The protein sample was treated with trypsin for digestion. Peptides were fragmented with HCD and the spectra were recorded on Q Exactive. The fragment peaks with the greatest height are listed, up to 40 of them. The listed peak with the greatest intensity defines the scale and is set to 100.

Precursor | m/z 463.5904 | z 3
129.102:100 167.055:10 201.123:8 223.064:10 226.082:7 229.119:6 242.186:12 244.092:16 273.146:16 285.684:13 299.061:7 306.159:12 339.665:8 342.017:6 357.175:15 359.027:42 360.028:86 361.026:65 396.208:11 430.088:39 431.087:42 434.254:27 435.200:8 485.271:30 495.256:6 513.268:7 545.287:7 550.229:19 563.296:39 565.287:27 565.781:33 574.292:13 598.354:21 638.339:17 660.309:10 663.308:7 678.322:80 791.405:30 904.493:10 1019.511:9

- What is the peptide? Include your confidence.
  LKQDILDEMRK 99%

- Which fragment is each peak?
  129.102 → y1-H2O
201.123 → int DI-CO
229.119 → int DI
242.186 → b2
244.092 → int QD
273.146 → y4-H2O++
339.665 → y5++
357.175 → int QDI
396.208 → y6++
434.254 → y3
485.271 → b4
545.287 → y4-H2O
563.296 → y4
565.287 → y9-H2O++
565.781 → y9-NH3++
574.292 → y9++
598.354 → b5
638.339 → y10++
660.309 → y5-H2O
678.322 → y5
791.405 → y6
904.493 → y7
1019.511 → y8